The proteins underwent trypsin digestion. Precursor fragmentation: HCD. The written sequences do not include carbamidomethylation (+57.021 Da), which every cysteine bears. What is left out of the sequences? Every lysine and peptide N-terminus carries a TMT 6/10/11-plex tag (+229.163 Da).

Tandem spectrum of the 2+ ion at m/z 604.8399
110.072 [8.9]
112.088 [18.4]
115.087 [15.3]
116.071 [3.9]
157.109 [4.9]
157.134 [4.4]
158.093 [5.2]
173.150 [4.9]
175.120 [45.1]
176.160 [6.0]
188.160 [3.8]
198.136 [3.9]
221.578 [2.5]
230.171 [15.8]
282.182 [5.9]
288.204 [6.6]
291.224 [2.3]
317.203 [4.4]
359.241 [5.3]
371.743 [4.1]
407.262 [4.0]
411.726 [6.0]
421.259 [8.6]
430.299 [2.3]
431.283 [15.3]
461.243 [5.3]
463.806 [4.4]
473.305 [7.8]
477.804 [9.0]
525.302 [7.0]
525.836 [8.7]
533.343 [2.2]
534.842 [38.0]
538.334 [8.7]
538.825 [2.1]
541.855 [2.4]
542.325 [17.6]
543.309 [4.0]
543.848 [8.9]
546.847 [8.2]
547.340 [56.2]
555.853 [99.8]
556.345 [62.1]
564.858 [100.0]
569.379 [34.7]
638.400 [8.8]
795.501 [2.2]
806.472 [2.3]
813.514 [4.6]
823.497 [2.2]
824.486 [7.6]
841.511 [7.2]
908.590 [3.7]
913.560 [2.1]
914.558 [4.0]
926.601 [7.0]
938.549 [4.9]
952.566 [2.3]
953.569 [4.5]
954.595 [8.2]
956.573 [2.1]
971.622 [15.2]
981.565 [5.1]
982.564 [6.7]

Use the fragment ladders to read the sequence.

The precursor appears at m/z 604.8399 with charge 2+; its neutral mass is 1207.665 Da.

y ladder (C-terminus first), start = water + proton (19.018):
y1 175.120: +156.102 = R
y2 288.204: +113.084 = L/I
y3 359.241: +71.037 = A
y5 569.379: +210.138 = a gap, perhaps L/I + P
Subtract the last y ion from the whole peptide (MH+): 639.29 = an unassigned stretch

Reading from the N-terminal end, the b series starts at a proton (1.007):
b1 317.203: +316.196 = S with the terminal +229.16
b2 473.305: +156.102 = R

Between the cleavages of b 473.305 and y 569.379, by the precursor mass: 167.00 = S(+79.97)

What the steps support is SRS(ph)(210.138 Da)ALR; they leave the rest open. Each L may be isoleucine.

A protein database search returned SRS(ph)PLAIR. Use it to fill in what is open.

210.138 = PL (calculated 210.137)
The peptide's calculated mass is 1207.664 Da.

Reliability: 0.85
Other candidates: SRS(ph)PLALR [0.15]
What each peak is for the first candidate: precursor-H3PO4++ (555.853) | y1 (175.120) | y5 (569.379) | immonium R-NH3 (112.088) | b3-H3PO4 (542.325) | whole tag (230.171) | y6-H3PO4 (638.400) | b2 (473.305) | y2 (288.204) | int PLA (282.182) | y3 (359.241) | b6++ (461.243) | y1-NH3 (158.093) | y1-H2O (157.109) | b1 (317.203) | b6-H3PO4 (823.497)